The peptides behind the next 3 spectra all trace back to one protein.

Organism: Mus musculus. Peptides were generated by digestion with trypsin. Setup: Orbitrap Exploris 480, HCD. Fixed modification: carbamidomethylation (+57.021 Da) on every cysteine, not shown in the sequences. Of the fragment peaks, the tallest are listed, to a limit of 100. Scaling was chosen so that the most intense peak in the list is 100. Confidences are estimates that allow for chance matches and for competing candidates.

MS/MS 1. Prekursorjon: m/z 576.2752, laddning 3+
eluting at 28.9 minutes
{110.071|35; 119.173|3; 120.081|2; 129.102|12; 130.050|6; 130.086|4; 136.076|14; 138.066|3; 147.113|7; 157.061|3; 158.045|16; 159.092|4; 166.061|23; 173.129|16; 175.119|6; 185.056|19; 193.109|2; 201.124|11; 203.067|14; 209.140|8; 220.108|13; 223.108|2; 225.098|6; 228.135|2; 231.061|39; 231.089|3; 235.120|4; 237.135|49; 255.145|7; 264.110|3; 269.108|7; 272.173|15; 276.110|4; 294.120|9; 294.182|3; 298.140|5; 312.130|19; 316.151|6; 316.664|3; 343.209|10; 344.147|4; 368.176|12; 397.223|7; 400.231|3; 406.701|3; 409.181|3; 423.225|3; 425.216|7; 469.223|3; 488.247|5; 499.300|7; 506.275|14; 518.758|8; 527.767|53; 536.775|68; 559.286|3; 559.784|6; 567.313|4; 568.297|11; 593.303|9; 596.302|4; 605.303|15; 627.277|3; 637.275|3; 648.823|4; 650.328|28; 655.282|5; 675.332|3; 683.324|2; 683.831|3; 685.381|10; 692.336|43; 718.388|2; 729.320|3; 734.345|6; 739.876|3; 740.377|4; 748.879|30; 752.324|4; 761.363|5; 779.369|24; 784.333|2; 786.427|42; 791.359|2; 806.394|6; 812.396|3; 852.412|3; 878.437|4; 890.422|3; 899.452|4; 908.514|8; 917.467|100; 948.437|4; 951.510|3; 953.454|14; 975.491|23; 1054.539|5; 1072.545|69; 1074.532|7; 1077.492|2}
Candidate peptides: {"N(+0.98)DISSHPPVEGSYAPR": "99%"}
Fragment matches:
  110.071 imm(H)
  136.076 imm(Y)
  173.129 internal IS-CO
  175.119 y1+
  201.124 internal IS
  203.067 a2+
  225.098 internal SH
  231.061 b2+
  235.120 internal HP
  255.145 y2-NH3+
  272.173 y2+
  294.120 internal SSH-H2O
  294.182 internal PPV
  312.130 internal SSH
  316.151 a3+
  316.664 y6-H2O++
  343.209 y3+
  344.147 b3+
  409.181 internal SSHP
  423.225 internal PPVE
  425.216 internal ISSH
  488.247 y9++
  506.275 y4+
  527.767 y10-H2O++
  536.775 y10++
  593.303 y5+
  596.302 y11-H2O++
  605.303 y11++
  648.823 y12++
  650.328 y6+
  683.324 y13-H2O++
  683.831 y13-NH3++
  692.336 y13++
  739.876 y14-H2O++
  740.377 y14-H2O++ isotope
  748.879 y14++
  752.324 b7+
  761.363 y7-H2O+
  779.369 y7+
  806.394 y15++
  878.437 y8+
  948.437 b9+
  975.491 y9+
  1054.539 y10-H2O+
  1072.545 y10+
  1077.492 b10+

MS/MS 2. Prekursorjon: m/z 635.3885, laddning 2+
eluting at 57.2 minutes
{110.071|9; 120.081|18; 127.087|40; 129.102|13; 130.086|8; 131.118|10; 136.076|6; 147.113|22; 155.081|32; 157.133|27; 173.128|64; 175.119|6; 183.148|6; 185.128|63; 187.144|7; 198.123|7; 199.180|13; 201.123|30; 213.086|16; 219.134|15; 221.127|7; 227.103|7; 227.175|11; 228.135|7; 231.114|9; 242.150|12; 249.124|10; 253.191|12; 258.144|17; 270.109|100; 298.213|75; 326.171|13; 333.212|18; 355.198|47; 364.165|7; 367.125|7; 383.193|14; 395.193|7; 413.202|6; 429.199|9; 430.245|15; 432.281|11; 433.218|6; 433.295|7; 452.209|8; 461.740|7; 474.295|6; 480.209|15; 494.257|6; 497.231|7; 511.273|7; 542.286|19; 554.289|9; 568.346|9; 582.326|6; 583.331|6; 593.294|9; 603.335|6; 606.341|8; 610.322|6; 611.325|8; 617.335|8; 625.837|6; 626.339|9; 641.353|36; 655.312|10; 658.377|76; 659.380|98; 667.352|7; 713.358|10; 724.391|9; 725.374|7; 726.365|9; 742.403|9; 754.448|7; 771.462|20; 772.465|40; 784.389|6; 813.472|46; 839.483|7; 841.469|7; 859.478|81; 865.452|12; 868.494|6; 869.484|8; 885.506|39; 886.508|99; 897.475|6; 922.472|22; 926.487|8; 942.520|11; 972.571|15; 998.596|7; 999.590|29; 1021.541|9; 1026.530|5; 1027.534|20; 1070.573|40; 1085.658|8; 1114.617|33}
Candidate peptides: {"ALLLPGHHLVTV": "99%"}
Fragment matches:
  110.071 imm(H)
  157.133 a2+
  185.128 b2+
  201.123 y2-H2O+
  219.134 y2+
  298.213 b3+
  430.245 y8++
  568.346 y5+
  839.483 b8+
  841.469 y8-H2O+
  859.478 y8+
  972.571 y9+

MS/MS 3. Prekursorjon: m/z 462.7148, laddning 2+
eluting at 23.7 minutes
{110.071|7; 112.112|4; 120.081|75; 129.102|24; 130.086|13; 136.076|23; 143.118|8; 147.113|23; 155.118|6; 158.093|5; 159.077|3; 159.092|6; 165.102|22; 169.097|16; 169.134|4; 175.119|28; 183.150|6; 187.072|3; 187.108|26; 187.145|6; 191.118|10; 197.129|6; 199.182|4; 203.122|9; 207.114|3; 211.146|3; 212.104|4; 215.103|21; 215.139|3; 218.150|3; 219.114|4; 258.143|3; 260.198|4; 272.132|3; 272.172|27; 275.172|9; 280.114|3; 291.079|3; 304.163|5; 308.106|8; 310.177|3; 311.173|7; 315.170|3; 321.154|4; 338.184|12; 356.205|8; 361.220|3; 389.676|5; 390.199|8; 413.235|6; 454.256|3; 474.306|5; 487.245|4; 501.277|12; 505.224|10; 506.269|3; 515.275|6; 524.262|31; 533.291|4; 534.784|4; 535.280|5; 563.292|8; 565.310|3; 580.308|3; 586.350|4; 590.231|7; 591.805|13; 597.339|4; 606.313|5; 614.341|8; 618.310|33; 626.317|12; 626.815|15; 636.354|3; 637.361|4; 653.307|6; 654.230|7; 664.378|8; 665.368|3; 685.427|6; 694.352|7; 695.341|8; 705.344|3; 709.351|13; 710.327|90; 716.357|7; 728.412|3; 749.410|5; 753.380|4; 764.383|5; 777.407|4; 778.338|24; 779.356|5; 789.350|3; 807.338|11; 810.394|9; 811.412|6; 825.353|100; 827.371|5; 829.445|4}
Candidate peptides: {"VDGEWYR": "99%"}
Fragment matches:
  136.076 imm(Y)
  158.093 y1-NH3+
  159.092 imm(W)
  175.119 y1+
  187.108 a2+
  215.103 b2+
  321.154 y2-NH3+
  338.184 y2+
  524.262 y3+
  653.307 y4+
  710.327 y5+
  807.338 y6-H2O+
  825.353 y6+

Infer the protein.
Staphylococcal nuclease domain-containing protein 1 (Snd1, Q78PY7).

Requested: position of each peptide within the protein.
ALLLPGHHLVTV (210-221), NDISSHPPVEGSYAPR (716-731), VDGEWYR (741-747).

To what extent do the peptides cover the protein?
35 out of 910 residues (4%).